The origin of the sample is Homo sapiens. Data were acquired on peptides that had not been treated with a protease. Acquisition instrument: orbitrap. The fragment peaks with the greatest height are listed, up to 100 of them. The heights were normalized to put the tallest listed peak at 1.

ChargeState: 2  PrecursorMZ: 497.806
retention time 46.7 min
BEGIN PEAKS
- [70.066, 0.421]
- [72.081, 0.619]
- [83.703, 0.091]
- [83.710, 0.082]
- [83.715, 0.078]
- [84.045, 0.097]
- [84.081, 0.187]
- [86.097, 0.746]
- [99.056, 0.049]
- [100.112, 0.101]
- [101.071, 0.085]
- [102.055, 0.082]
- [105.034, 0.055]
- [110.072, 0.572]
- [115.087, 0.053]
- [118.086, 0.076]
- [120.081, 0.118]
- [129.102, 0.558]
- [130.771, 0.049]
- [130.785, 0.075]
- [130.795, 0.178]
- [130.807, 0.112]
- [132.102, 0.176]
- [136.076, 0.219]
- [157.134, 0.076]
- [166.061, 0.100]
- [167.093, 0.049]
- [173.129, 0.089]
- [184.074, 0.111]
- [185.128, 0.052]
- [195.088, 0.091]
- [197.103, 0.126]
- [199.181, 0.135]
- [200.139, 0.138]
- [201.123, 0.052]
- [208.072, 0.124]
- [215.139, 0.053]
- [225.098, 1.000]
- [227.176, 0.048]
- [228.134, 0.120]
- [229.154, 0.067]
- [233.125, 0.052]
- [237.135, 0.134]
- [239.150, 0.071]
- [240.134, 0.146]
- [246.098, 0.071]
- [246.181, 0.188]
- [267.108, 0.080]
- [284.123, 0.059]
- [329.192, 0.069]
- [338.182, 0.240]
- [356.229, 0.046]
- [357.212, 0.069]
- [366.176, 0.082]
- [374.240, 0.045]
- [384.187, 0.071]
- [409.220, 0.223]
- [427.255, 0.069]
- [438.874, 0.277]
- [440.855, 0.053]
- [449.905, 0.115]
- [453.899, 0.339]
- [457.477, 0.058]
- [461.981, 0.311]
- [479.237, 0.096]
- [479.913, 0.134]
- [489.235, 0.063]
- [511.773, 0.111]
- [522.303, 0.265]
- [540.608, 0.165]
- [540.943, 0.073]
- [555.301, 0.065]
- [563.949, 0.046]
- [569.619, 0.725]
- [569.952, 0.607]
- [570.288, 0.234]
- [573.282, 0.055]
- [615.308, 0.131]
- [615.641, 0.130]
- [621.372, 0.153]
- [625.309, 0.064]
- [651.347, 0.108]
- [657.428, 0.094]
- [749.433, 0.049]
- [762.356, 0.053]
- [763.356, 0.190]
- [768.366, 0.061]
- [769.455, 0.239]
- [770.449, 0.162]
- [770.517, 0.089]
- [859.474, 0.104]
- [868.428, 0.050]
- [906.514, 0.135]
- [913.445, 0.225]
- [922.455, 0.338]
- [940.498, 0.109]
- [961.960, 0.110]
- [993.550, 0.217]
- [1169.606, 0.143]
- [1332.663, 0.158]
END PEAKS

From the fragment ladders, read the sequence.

The precursor is at m/z 497.806, its charge is 2+, and its neutral mass is 993.597 Da.

y ladder, starting at 19.018 for water plus a proton, read from the C-terminus:
y1 118.086: +99.068 = V
y2 246.181: +128.095 = K
y3 374.240: +128.059 = Q
y(n) 657.428: +283.188 = a stretch of undetermined residues
y(n) 770.517: +113.089 = L/I
The last y ion falls 224.09 short of MH+, which corresponds to a gap that could be H + S

Here is the b series, read from the N-terminus and starting from a proton (1.007):
b2 225.098: +224.091 = a gap that could be H + S
b3 338.182: +113.084 = L/I
b4 409.220: +71.038 = A
b5 522.303: +113.083 = L/I
b6 621.372: +99.069 = V
b7 749.433: +128.061 = Q
Taking water and the last b ion from MH+ leaves 227.16 = a gap that could be K + V

That gives [224.091 Da]LALVQKV; these steps do not settle the rest. Any L could be I.

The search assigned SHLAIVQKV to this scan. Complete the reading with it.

SH weighs 224.091, for the gap of 224.091.
Its calculated mass is 993.597 Da, and the precursor gives 993.597.

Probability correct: 0.99
Peaks accounted for:
225.098  b2
86.097  immonium L/I
72.081  immonium V
110.072  immonium H
522.303  b5
338.182  b3
409.220  b4
246.181  y2
84.081  immonium K-NH3
621.372  b6
197.103  a2
84.045  immonium Q-NH3
657.428  y6
770.517  y7
101.071  immonium Q
118.086  y1
357.212  y3-NH3
229.154  y2-NH3
749.433  b7
356.229  y3-H2O
374.240  y3